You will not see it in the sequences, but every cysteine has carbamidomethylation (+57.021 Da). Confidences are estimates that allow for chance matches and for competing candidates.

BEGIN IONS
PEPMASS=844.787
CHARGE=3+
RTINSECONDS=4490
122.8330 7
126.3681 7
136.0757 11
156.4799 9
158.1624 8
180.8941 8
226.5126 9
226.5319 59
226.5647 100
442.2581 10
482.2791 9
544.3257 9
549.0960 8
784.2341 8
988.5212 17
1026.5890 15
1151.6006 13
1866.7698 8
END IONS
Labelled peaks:
mz,ion
544.3257,y_5
1151.6006,y_10
442.2581,b_5
136.0757,imm Y
Rank 1: SAIAVQAGKEAVNAAYETTLAQGLR, probability 60%; else anything else, probability 40%
Measured neutral mass: 2531.339 Da

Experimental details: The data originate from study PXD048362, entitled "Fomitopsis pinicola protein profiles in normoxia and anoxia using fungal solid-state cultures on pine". Organism(s): Fomitopsis pinicola. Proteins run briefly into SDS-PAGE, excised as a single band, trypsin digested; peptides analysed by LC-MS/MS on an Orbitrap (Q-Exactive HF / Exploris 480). Cleaved with trypsin. Instrument used: Orbitrap Exploris 480.